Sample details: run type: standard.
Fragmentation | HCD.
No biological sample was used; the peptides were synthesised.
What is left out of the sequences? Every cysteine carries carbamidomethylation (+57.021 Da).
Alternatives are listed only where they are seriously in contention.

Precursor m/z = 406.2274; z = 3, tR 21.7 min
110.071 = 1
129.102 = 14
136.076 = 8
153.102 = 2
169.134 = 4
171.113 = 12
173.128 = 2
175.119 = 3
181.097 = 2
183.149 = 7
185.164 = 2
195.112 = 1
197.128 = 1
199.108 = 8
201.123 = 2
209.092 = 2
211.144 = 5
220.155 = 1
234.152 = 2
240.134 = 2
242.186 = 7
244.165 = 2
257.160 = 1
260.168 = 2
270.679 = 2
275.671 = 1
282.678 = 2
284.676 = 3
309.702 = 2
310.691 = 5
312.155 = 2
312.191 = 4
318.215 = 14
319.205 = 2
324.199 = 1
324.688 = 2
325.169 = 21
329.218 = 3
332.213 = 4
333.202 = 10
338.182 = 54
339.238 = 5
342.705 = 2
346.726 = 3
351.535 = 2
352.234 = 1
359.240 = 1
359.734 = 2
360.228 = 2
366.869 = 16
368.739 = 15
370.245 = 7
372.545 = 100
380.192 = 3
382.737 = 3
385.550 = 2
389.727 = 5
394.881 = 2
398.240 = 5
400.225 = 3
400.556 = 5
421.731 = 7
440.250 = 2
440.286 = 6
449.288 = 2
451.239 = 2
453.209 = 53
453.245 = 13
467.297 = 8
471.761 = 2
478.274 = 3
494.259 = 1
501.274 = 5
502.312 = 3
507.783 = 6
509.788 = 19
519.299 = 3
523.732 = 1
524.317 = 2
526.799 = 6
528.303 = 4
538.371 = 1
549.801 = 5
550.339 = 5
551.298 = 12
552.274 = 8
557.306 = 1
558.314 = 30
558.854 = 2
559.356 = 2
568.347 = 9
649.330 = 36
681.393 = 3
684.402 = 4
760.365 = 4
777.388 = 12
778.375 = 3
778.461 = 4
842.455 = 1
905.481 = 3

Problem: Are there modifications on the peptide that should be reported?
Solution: No, none to report.

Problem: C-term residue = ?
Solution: Arginine, i.e. R.

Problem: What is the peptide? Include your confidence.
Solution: TPLKQPVDYR 0.99

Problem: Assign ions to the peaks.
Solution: 372.545 (y9³⁺), 338.182 (y2), 453.209 (y3), 649.330 (y5), 558.314 (y9²⁺), 325.169 (y5²⁺), 509.788 (y8²⁺), 453.245 (y7²⁺), 777.388 (y6), 171.113 (a2), 333.202 (b6²⁺), 568.347 (b5), 199.108 (b2), 467.297 (int(PLKQ)), 552.274 (y4), 136.076 (Y immonium), 242.186 (int(LK)), 183.149 (int(PL-CO)), 370.245 (int(LKQ)), 440.286 (b4), 501.274 (y8-NH3²⁺), 550.339 (b5-H2O), 400.556 (prec-NH3³⁺), 211.144 (int(PL)), 549.801 (y9-NH3²⁺), 339.238 (int(PLK)), 312.191 (b3), 760.365 (y6-NH3), 169.134 (int(PV-CO)), 400.225 (prec-H2O³⁺), 380.192 (y6-H2O²⁺), 905.481 (y7), 175.119 (y1), 382.737 (b7²⁺), 284.676 (b5²⁺), 181.097 (b2-H2O), 324.688 (b6-NH3²⁺), 312.155 (int(PVD)), 440.250 (b8²⁺), 324.199 (b6-H2O²⁺), 257.160 (int(KQ)), 275.671 (b5-H2O²⁺), 197.128 (int(PV))